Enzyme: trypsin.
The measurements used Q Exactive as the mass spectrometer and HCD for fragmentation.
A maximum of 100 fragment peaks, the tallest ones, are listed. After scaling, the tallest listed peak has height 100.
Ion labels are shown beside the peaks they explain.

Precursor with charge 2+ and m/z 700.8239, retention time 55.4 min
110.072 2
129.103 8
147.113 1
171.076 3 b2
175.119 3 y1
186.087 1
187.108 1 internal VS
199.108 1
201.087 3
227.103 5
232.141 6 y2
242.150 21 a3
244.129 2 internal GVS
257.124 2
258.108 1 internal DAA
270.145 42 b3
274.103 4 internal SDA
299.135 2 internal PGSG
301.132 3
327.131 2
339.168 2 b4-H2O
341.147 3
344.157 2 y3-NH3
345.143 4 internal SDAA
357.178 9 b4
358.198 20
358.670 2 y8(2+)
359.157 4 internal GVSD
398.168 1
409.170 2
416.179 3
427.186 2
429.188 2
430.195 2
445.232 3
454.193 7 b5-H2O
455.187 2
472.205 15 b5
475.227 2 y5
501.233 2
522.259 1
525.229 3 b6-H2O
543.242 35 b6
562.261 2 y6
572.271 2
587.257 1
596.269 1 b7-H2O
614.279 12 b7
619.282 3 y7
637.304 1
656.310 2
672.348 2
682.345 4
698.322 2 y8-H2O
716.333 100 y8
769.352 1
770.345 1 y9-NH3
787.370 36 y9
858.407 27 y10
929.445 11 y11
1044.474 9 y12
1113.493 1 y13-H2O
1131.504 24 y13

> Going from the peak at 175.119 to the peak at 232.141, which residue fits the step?
The gap is 57.022, which matches glycine (G), residue mass 57.021.

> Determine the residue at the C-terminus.
The residue is arginine (R).

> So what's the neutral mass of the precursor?
It is 1399.633 Da, since (m/z − 1.00728) × 2 gives that value.

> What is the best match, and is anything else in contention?
(ac)-AGVSDAAAPGSGGEGR (prob. 99%)

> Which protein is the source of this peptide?
Transmembrane anterior posterior transformation protein 1 homolog (TAPT1, Q5ZLG8, Gallus gallus), residues 2 to 17.